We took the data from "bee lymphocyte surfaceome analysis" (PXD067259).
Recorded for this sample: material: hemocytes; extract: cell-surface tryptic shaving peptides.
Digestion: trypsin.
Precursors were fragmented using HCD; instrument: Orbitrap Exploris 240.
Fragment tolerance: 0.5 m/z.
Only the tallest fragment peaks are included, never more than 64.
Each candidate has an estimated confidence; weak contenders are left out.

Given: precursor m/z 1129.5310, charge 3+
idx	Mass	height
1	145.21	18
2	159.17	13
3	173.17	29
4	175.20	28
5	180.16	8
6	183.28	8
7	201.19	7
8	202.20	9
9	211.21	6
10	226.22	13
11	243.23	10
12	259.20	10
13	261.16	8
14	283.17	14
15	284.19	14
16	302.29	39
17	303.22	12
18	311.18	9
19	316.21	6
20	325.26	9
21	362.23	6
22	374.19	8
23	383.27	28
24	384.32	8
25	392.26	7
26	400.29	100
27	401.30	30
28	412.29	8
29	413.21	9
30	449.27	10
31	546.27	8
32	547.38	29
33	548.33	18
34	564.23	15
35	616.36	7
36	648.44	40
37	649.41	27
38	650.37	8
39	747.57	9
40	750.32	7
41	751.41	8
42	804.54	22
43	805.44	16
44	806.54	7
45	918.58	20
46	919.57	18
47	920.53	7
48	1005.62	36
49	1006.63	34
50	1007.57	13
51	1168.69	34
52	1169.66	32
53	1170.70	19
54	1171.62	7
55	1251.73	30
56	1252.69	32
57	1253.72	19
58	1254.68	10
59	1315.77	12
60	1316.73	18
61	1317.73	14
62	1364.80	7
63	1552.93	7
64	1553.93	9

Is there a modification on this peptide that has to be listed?
Yes. To report: oxidation on M19.

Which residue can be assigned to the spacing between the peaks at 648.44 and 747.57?
Difference 99.13, in line with valine (V) (residue mass 99.07).

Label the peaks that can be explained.
145.21 a2 | 159.17 immonium W | 173.17 b2 | 175.20 y1 | 284.19 b3-H2O | 302.29 b3 | 303.22 y2 | 383.27 y3-NH3 | 384.32 y3-NH3 isotope | 400.29 y3 | 401.30 y3 isotope | 449.27 b4 | 546.27 b5-H2O | 547.38 y4 | 564.23 b5 | 648.44 y5 | 747.57 y6 | 750.32 b6 | 804.54 y7 | 918.58 y8 | 1005.62 y9 | 1168.69 y10 | 1315.77 y11 | 1316.73 b11 | 1317.73 b11 isotope

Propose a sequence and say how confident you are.
1) TAEFDWNKPINSGFYSTIM[Oxidation]YSNGVTFPQR - 99%

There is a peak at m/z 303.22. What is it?
The ion y2 accounts for m/z 303.22: the last 2 residues (QR), charge 1+.

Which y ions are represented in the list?
y1, y2, y3, y4, y5, y6, y7, y8, y9, y10 and y11.